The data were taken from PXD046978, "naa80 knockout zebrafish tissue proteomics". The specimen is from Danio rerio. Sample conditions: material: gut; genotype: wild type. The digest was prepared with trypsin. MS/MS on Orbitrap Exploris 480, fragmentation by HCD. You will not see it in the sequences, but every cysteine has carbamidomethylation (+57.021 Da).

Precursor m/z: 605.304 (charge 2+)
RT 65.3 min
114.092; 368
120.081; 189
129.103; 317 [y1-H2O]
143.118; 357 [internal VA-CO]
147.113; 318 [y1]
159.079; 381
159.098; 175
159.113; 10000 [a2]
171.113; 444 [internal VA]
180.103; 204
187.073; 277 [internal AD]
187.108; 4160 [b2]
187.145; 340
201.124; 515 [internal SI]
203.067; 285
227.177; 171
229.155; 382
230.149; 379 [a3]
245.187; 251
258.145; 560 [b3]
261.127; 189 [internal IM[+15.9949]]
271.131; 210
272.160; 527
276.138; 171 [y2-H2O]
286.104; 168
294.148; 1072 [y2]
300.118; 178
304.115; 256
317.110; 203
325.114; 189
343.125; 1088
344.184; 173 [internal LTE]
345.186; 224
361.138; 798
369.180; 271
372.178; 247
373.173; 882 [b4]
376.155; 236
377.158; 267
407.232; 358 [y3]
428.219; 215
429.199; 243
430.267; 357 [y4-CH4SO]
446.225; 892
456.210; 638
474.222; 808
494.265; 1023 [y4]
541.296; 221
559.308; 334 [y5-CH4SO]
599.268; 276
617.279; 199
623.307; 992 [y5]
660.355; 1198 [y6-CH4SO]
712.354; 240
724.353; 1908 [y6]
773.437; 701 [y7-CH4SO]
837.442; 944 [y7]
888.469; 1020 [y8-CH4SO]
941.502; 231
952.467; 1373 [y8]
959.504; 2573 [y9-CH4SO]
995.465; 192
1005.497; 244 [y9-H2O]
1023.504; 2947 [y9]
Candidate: SVADLTESIM[+15.9949]K, probability 0.99
PTMs: oxidation on M10
Intensity explained: 75%
Bond coverage: 9 of 10
Species: Danio rerio
Measured neutral mass: 1208.593 Da
Order taken from the database: S1-V2